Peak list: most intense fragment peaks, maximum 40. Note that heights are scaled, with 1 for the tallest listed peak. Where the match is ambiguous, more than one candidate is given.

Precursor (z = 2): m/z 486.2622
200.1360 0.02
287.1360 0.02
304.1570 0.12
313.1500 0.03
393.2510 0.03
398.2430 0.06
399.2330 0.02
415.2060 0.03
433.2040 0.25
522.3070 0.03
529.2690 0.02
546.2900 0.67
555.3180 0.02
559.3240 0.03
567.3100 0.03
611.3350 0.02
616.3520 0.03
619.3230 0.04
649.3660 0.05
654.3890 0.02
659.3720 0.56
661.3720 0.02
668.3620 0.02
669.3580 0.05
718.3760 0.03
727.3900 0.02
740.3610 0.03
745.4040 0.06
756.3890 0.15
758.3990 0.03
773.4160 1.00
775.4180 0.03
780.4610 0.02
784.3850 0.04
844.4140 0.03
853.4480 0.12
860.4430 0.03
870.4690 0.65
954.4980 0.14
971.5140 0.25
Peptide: TPNIIEER
P(correct): 0.99
Chemical formula: C41H70N12O15
Bond coverage: 6 of 7
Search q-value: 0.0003
Protein match: ATP-dependent Clp protease proteolytic subunit (clpP, A0A1M6RHV8)
Species: Flavobacterium johnsoniae
Observed mass: 970.510 Da
Residues whose order the peaks leave open: E7-R8
Fragment ions:
287.1360,y2-NH3
313.1500,b3
433.2040,y3
546.2900,y4
567.3100,internal-PNIIE
659.3720,y5
668.3620,b6
756.3890,y6-NH3
773.4160,y6
853.4480,y7-NH3
870.4690,y7
971.5140,parent

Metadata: Taxon: Flavobacterium johnsoniae. The digesting enzyme was trypsin. What were the spectra measured on? timsTOF Pro.